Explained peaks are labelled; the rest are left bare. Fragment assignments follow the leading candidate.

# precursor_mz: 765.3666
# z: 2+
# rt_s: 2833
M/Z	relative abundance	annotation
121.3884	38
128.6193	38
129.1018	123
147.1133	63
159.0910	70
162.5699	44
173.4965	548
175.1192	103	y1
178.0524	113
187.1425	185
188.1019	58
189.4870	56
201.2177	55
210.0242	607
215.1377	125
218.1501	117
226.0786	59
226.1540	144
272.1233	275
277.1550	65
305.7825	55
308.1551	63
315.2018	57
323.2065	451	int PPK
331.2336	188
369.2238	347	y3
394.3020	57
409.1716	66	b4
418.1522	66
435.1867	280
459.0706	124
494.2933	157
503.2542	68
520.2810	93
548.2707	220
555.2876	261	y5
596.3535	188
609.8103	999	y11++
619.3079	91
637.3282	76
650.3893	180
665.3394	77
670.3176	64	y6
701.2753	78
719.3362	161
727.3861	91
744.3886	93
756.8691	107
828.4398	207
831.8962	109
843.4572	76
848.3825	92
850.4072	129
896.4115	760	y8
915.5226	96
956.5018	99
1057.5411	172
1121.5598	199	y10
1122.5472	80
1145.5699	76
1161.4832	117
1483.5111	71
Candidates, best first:
* (-17.03)-QAEPPKPEDGEPPR, probability 99%
Modifications: cyclisation to pyroglutamate on the N-terminus; Share of listed intensity explained: 33%; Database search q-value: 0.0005; From protein: Protein PRRC2C (Prrc2c, Q3TLH4); Residues: 1352-1365; Organism: Mus musculus; Observed mass: 1528.719 Da; Order not shown by the fragments: Q1-E3, P5-K6, P7-E8, G10-E11

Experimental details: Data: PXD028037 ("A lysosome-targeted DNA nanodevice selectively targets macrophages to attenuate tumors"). Source species: Mus musculus. enzyme=trypsin. Instrument = Orbitrap Fusion Lumos; fragmentation = HCD.